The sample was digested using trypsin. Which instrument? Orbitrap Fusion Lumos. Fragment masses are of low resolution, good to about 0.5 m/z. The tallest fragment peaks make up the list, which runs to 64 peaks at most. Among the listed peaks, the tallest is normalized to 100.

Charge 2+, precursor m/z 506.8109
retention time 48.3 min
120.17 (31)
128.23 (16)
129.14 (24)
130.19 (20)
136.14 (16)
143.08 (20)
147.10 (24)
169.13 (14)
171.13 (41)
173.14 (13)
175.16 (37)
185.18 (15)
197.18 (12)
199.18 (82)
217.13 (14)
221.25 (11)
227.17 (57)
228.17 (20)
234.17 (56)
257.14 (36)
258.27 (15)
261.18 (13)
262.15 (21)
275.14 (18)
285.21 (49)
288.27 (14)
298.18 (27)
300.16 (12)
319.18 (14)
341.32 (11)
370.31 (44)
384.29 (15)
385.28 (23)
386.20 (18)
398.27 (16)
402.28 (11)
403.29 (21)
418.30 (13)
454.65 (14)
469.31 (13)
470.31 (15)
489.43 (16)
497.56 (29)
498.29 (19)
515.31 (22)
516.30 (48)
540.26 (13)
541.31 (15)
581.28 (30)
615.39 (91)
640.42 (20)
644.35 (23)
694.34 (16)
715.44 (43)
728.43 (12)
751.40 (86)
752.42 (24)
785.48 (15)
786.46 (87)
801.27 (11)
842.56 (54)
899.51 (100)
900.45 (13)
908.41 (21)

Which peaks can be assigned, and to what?
y9 (899.51), y5 (615.39), y8 (842.56), b4 (285.21), y4 (516.30), b2 (171.13), y2-H2O or a4 (257.14), y1-H2O (129.14), y1 (147.10), y3-H2O (385.28), y3 (403.29), b3 (228.17), a2 (143.08), y2 (275.14), b5 (398.27), y7 (785.48), y9 isotope (900.45), a6 (469.31), y6 (728.43)

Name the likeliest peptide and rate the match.
1. LGGGIVLQQK: 99%

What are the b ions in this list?
b2, b3, b4 and b5.